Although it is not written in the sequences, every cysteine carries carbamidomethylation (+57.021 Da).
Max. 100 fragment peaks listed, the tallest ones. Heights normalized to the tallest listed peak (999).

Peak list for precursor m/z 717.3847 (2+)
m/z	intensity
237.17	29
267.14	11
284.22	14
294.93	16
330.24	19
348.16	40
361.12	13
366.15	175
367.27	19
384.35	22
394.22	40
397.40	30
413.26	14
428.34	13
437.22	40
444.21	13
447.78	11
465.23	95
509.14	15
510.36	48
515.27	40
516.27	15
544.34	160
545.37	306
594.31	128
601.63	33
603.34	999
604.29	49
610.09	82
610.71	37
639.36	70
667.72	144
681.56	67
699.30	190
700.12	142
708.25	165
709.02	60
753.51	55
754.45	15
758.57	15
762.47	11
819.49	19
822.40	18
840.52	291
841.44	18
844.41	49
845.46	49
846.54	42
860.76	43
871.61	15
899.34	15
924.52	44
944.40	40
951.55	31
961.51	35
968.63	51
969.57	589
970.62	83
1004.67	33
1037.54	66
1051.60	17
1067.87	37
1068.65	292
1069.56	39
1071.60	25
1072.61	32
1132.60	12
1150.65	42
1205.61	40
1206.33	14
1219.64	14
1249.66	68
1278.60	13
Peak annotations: y(2) (284.22), y(3) (397.40), y(4) (510.36), y(5) (639.36), y(6) (753.51), y(7) (840.52), y(8) (969.57), y(9) (1068.65), y(10) (1205.61), y(10)(2+) (603.34), y(11)(2+) (667.72), b(3) (366.15), b(4) (465.23), b(5) (594.31), b(8) (924.52), b(9) (1037.54), b(10) (1150.65), b(11) (1249.66), y(8)-18 (951.55), b(3)-18 (348.16), b(10)-18 (1132.60), a(4) (437.22), precursor-18(2+) (708.25), b(3)+i (367.27), y(6)+i (754.45), y(7)+i (841.44), y(8)+i (970.62), y(9)+i (1069.56)
Best hit: VEHVESNEILVR(+10) [confident]
Modified residues: a heavy SILAC label on R12
Chemical formula: C55[13C]6H102N14[15N]4O21
Calculated mass: 1432.7550 Da
Mass error: -0.1 ppm
Order taken from the database: none

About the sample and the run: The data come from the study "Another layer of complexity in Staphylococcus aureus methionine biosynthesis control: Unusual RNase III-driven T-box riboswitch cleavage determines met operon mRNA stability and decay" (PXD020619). The sample comes from Staphylococcus aureus subsp. aureus str. Newman. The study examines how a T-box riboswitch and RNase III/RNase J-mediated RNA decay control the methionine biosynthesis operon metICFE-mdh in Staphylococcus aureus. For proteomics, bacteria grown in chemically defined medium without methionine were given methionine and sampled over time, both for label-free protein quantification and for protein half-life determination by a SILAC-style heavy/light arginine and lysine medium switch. Recorded for this sample: strain: Newman; material: cells; medium: chemically defined medium without methionine; treatment: methionine addition after methionine deprivation; dose: 10 mM methionine. Digest: trypsin. Expect fragment mass errors of up to 0.5 m/z.